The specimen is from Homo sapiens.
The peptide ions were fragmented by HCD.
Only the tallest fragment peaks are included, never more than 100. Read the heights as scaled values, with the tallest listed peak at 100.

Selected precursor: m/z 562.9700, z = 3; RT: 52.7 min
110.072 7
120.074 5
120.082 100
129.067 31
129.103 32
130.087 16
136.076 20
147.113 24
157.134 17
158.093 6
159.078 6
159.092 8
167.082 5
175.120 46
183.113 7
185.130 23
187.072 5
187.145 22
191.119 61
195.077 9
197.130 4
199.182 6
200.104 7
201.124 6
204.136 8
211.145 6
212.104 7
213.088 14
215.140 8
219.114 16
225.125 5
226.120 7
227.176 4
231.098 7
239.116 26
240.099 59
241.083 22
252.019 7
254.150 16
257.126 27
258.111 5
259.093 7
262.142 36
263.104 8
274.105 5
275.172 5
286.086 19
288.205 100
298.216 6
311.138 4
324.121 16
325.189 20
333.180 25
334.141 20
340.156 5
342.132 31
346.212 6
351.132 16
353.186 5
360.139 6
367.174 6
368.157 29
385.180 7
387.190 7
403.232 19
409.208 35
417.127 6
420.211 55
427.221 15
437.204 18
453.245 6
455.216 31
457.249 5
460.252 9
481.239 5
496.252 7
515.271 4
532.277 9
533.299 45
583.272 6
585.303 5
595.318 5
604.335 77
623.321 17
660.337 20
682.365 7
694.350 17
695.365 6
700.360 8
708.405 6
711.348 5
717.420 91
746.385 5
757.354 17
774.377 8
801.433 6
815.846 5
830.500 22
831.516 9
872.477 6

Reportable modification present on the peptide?
No.

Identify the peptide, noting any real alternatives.
1. EETIQQQILALSADK - almost certain

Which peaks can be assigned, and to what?
129.10 (y1-H2O); 130.09 (y1-NH3); 147.11 (y1); 231.10 (a2); 241.08 (b2-H2O); 259.09 (b2); 262.14 (y2); 274.11 (int(SAD)); 298.22 (int(ILA)); 333.18 (y3); 342.13 (b3-H2O); 360.14 (b3); 387.19 (int(LSAD)); 420.21 (y4); 455.22 (b4-H2O); 533.30 (y5); 583.27 (b5-H2O); 604.34 (y6); 717.42 (y7); 830.50 (y8)

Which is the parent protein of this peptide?
Synapse-associated protein 1 (SYAP1, Q96A49), residues 133 to 147.